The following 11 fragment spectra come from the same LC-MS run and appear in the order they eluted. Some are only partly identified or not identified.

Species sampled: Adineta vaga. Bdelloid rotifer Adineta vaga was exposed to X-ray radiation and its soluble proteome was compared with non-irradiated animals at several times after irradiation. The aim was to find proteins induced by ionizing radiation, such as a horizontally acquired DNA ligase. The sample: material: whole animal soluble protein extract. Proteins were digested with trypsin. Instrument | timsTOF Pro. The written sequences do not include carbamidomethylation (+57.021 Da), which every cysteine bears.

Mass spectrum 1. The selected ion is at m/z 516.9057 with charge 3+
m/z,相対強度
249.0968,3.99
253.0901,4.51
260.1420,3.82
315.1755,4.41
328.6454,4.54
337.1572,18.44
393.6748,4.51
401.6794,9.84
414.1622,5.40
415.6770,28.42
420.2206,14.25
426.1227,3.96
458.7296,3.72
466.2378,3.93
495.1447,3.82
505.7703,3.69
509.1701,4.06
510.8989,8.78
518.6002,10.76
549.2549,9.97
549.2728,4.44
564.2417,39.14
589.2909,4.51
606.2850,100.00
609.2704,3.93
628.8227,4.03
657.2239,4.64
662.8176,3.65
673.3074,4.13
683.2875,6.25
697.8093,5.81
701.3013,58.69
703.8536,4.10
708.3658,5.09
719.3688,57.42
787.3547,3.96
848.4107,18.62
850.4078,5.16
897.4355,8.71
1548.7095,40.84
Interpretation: RYEDHELGESASR 99%
Modifications: none; Precursor neutral mass: 1547.695 Da
Explained peaks:
  315.18 y3-H2O
  415.68 b6++
  420.22 y4
  510.90 precursor-H2O+++
  564.24 b4
  606.29 y6
  673.31 a5
  683.29 b5-H2O
  701.30 b5
  719.37 y7
  848.41 y8
  1548.71 precursor

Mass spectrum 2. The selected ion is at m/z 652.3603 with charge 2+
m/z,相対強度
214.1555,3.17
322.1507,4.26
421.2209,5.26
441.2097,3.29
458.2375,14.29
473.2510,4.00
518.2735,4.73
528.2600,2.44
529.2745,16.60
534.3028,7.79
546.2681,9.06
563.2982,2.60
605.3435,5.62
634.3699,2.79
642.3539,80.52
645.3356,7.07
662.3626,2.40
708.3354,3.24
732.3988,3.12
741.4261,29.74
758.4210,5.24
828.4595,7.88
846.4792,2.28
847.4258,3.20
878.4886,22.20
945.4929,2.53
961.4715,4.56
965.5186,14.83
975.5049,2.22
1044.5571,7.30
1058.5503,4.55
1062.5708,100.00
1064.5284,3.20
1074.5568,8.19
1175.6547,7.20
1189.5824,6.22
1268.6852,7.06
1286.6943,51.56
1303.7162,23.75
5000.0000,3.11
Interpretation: QLPSHVLAPGER 99%
Modifications: none; Precursor neutral mass: 1302.706 Da
Explained peaks:
  214.16 a2
  322.15 internal-PSH
  421.22 internal-PSHV
  441.21 y4-NH3
  458.24 y4
  529.27 y5
  534.30 internal-PSHVL
  546.27 b5-NH3
  563.30 b5
  605.34 internal-PSHVLA
  634.37 a6
  642.35 y6
  645.34 b6-NH3
  662.36 b6
  741.43 y7
  758.42 b7-NH3
  846.48 b8
  878.49 y8
  965.52 y9
  1044.56 y10-H2O
  1062.57 y10
  1175.65 y11
  1303.72 precursor
Likely also present: LDLNDDKNISR (2+), giving y6 732.40, y7 847.43, y8 961.47, y9 1074.56, y10 1189.58

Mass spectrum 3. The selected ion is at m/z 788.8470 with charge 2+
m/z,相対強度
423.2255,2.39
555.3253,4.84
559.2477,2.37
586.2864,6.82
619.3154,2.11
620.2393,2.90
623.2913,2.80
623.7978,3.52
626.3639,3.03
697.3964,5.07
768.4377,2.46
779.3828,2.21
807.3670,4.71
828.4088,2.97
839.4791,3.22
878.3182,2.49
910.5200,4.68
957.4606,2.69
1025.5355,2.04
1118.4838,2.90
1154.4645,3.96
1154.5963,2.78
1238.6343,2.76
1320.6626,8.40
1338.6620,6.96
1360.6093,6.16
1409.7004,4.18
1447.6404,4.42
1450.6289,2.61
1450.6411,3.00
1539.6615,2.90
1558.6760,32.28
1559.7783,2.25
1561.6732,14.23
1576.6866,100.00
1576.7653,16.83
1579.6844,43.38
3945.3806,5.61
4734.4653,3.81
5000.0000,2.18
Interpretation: ESDKCEEIYFEK 90%
Modifications: only the fixed ones; Precursor neutral mass: 1575.679 Da
Explained peaks:
  423.23 y3
  559.25 y8++
  586.29 y4
  620.24 b5
  623.29 y9++
  623.80 y9++ M+1
  828.41 y6
  878.32 b7
  957.46 y7
  1154.46 b9
  1360.61 y10
  1447.64 y11
  1576.69 precursor

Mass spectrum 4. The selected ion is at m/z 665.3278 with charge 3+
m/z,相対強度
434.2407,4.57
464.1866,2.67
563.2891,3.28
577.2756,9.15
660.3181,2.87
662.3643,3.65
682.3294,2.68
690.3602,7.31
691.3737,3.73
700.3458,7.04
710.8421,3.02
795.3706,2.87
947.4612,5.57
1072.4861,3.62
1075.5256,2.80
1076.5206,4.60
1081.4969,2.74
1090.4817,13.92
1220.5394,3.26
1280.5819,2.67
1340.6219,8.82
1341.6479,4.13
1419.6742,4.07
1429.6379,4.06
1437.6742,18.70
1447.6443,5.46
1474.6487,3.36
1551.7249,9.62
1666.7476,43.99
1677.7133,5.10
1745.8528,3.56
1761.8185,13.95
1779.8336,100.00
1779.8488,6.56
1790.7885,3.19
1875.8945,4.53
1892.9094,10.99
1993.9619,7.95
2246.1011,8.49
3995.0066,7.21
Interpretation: TLIDNPHISTSDHETWK 99%
Modifications: none; Precursor neutral mass: 1992.962 Da
Explained peaks:
  434.24 y3
  464.19 internal-DNPH
  563.29 y4
  682.33 y5-H2O
  700.35 y5
  1072.49 y9-H2O
  1090.48 y9
  1340.62 y11
  1419.67 y12-H2O
  1437.67 y12
  1551.72 y13
  1666.75 y14
  1761.82 y15-H2O
  1779.83 y15
  1875.89 y16-NH3
  1892.91 y16
  1993.96 precursor

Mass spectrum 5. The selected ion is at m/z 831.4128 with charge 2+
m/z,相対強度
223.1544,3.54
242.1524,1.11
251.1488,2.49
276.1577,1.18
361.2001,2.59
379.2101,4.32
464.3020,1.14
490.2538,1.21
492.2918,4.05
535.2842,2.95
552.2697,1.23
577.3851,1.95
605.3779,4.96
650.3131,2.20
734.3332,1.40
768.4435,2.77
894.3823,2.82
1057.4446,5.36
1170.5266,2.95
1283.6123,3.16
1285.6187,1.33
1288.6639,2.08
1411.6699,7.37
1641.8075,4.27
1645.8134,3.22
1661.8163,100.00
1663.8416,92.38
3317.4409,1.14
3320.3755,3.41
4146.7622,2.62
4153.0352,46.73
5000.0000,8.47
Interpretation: HIQIIYEDDSSSVR 99%
Modifications: none; Precursor neutral mass: 1660.811 Da
Explained peaks:
  223.15 a2
  251.15 b2
  361.20 b3-H2O
  379.21 b3
  464.30 a4
  492.29 b4
  535.28 y5
  577.39 a5
  605.38 b5
  650.31 y6
  768.44 b6
  894.38 y8
  1057.44 y9
  1170.53 y10
  1283.61 y11
  1411.67 y12
  1661.82 precursor

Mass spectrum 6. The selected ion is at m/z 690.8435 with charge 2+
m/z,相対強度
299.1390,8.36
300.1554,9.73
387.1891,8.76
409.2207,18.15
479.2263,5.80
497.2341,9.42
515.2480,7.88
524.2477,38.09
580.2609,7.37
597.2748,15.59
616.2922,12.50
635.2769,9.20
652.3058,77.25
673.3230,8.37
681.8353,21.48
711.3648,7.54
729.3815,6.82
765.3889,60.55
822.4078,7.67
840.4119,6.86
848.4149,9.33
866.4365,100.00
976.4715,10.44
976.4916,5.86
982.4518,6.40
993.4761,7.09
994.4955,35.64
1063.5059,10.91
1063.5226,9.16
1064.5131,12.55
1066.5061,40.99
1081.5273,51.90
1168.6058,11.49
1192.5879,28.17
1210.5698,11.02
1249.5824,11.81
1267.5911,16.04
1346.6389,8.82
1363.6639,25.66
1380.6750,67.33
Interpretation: LGESQTLQDFSR 99%
Modifications: none; Precursor neutral mass: 1379.672 Da
Explained peaks:
  300.16 b3
  387.19 b4
  409.22 y3
  497.23 b5-H2O
  515.25 b5
  524.25 y4
  597.27 y10-NH3++
  616.29 b6
  635.28 y5-NH3
  652.31 y5
  681.84 precursor-H2O++
  711.36 b7-H2O
  729.38 b7
  765.39 y6
  840.41 b8-NH3
  866.44 y7
  976.49 y8-H2O
  994.50 y8
  1063.52 y9-H2O
  1081.53 y9
  1210.57 y10
  1249.58 y11-H2O
  1267.59 y11
  1380.68 precursor

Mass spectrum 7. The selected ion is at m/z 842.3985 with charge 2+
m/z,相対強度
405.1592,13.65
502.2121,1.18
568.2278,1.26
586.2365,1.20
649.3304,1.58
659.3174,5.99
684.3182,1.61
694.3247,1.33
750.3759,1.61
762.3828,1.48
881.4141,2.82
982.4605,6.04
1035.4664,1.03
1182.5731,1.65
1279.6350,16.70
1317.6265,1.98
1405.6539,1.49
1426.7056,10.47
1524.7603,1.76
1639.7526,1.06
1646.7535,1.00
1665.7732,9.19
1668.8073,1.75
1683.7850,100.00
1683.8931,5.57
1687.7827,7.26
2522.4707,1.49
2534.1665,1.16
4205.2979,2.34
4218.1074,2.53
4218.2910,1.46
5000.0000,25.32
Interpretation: CPFPTVSM(+15.99)VTQSTGR 90%
Modifications: oxidation on M8; Precursor neutral mass: 1682.782 Da
Explained peaks:
  405.16 b3
  502.21 b4
  649.33 y6
  684.32 b6-H2O
  762.38 y14++
  982.46 y9
  1035.47 b9
  1182.57 y11
  1279.64 y12
  1426.71 y13
  1683.79 precursor

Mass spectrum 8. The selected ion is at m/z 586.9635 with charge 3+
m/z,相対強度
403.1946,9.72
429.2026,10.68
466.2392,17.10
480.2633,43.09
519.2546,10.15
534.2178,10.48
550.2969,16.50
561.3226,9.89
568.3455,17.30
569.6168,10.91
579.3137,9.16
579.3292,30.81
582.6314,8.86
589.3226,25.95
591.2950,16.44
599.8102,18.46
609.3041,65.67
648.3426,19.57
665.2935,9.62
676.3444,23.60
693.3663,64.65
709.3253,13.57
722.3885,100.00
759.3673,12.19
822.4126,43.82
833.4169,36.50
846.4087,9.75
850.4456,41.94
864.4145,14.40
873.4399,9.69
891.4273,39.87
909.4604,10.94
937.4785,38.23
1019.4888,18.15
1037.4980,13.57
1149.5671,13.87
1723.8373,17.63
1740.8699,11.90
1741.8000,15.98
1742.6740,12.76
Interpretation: FYPVSKQSRTVCMR 70%; else something unlisted 30%
Precursor neutral mass: 1757.869 Da
Explained peaks:
  403.19 y6-NH3++
  519.25 y8++
  676.34 y11++
  722.39 b6
  822.41 y6
  833.42 b7-NH3
  850.45 b7
  891.43 y7-H2O
  937.48 b8
  1019.49 y8-H2O
  1037.50 y8

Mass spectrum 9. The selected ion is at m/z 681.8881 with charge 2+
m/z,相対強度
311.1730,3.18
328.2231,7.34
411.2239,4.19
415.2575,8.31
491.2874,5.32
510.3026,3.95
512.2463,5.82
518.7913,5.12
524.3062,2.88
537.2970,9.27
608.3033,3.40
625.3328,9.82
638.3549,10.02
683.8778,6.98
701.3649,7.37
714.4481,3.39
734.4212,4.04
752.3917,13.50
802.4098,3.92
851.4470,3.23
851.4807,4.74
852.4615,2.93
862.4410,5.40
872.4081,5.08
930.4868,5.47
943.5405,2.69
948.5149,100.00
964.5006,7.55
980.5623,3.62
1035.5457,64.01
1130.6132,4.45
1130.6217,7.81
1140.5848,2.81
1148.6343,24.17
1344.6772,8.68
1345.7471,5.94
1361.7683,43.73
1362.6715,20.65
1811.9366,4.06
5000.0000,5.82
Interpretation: TLLSPVNNIYTK 99%
Modifications: none; Precursor neutral mass: 1361.762 Da
Explained peaks:
  311.17 internal-PVN
  328.22 b3
  411.22 y3
  415.26 b4
  524.31 y4
  638.35 y5
  701.36 internal-PVNNIY
  752.39 y6
  851.45 y7
  948.51 y8
  1035.55 y9
  1130.62 y10-H2O
  1148.63 y10

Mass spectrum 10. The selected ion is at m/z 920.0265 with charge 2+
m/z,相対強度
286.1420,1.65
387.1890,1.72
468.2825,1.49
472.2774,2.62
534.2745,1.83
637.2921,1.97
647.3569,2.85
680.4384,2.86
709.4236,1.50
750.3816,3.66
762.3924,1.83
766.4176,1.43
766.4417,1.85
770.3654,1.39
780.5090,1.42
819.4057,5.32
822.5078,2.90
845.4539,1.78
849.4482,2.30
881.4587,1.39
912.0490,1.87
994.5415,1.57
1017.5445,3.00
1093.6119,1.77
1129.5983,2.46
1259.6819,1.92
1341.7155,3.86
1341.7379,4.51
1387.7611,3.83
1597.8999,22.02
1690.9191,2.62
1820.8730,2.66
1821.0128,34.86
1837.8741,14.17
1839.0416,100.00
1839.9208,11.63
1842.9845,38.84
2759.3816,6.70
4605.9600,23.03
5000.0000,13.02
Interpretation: QIPIKEIVVGDICQVK 90%
Modifications: only the fixed ones; Precursor neutral mass: 1838.038 Da
Explained peaks:
  534.27 y4
  647.36 y5
  709.42 b6
  762.39 y6
  819.41 y7
  822.51 b7
  1017.54 y9
  1259.68 y11
  1387.76 y12
  1597.90 y14
  1839.04 precursor

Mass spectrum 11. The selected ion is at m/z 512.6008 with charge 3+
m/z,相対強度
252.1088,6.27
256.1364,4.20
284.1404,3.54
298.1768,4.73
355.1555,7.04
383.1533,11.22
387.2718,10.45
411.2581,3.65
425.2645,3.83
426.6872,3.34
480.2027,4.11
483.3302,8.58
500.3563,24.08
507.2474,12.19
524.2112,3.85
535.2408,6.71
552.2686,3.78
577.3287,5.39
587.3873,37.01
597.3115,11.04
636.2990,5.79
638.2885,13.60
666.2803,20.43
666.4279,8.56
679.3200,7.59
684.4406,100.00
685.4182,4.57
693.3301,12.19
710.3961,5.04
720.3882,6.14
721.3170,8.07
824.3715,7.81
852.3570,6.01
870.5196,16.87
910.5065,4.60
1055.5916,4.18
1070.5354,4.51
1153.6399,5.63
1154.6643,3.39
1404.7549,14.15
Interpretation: MGGHPWWPSLIVR 99%
Modifications: none; Precursor neutral mass: 1534.781 Da
Explained peaks:
  252.11 internal-GGH
  284.14 internal-PW
  298.18 internal-PSL
  355.16 a4
  383.15 b4
  387.27 y3
  411.26 internal-PSLI
  426.69 b7++
  480.20 b5
  483.33 y4-NH3
  500.36 y4
  577.33 y9++
  587.39 y5
  638.29 a6
  666.28 b6
  666.43 y6-H2O
  684.44 y6
  824.37 a7
  852.36 b7
  870.52 y7
  1404.75 y12